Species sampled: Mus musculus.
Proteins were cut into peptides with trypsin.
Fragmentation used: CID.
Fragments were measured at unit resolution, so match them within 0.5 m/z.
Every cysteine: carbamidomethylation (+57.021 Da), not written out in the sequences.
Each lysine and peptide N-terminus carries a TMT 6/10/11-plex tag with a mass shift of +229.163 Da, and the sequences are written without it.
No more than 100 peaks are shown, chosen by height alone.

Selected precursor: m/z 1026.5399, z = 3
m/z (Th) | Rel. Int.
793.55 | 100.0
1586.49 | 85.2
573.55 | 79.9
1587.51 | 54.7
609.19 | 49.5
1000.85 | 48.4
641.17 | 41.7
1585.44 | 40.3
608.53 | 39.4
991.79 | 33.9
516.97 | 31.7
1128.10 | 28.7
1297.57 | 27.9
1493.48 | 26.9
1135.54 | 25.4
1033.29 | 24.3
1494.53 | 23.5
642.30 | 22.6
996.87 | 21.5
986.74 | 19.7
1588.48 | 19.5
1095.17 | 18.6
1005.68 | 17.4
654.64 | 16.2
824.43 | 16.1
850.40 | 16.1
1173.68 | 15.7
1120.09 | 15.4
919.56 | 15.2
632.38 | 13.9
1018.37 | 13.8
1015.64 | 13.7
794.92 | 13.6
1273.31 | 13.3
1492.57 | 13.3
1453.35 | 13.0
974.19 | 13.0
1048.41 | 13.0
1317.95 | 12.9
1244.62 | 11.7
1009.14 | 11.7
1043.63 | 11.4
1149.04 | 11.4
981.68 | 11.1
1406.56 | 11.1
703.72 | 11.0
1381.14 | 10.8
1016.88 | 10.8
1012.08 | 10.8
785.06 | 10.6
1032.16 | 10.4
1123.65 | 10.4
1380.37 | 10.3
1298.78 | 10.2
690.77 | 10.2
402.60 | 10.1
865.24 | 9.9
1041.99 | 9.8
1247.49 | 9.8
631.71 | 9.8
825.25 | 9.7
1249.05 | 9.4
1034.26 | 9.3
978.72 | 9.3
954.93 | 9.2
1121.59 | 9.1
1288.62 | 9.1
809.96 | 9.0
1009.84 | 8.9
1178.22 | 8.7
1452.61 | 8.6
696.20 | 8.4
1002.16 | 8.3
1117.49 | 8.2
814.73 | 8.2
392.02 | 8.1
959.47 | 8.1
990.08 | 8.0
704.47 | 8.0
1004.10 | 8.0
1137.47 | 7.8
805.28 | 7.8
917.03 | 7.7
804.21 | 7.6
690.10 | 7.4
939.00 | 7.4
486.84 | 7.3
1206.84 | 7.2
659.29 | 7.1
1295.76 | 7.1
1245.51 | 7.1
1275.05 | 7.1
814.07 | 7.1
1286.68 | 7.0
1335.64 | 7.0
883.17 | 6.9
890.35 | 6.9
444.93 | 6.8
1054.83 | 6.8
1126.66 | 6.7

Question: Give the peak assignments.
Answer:
b3	444.93
b5	641.17
b5+i	642.30
y11²⁺	659.29
y5	696.20
y15²⁺	793.55
b6	804.21
y6	824.43
y6+i	825.25
y21²⁺	1137.47
b12	1492.57
y15	1585.44

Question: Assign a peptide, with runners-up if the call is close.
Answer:
* AGSPVYLDLAYLPGGGAGHLDQNFFLR | 99%

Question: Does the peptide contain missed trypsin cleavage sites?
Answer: There are none.

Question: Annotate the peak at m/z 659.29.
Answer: Peak m/z 659.29 -> y11²⁺: the last 11 residues (AGHLDQNFFLR), charge 2+.

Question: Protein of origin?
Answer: Microtubule-associated protein 1S (Map1s, Q8C052), residues 858 to 884.

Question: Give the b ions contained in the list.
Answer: b3, b5, b6 and b12.